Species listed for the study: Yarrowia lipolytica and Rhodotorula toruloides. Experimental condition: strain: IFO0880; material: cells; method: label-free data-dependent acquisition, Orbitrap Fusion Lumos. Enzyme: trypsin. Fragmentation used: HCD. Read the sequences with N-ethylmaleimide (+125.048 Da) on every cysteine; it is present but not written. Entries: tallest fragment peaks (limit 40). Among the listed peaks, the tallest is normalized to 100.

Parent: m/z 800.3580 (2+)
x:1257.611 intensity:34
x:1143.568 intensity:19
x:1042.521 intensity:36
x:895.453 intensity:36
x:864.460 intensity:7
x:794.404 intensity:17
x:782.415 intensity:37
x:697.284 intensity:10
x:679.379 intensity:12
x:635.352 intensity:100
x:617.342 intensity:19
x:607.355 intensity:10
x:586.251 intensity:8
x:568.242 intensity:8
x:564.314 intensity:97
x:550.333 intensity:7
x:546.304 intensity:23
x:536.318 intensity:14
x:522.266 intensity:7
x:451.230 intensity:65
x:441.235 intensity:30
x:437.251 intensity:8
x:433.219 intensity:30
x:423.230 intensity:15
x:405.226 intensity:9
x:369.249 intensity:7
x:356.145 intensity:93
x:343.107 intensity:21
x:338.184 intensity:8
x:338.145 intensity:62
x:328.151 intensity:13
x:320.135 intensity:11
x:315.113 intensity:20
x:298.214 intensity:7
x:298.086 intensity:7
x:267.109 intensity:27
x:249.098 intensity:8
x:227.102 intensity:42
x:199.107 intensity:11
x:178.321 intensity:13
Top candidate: NCNTFTDELVYR, near certain, 99%
Modifications: only the fixed ones
Molecular formula: C69H102N18O24S
Theoretical neutral mass: 1598.7035 Da
Observed mass: 1598.701 Da
Peak labels:
- 338.18: y2
- 437.25: y3
- 550.33: y4
- 679.38: y5
- 794.40: y6
- 895.45: y7
- 1042.52: y8
- 1143.57: y9
- 1257.61: y10
- 343.11: b2
- 315.11: a2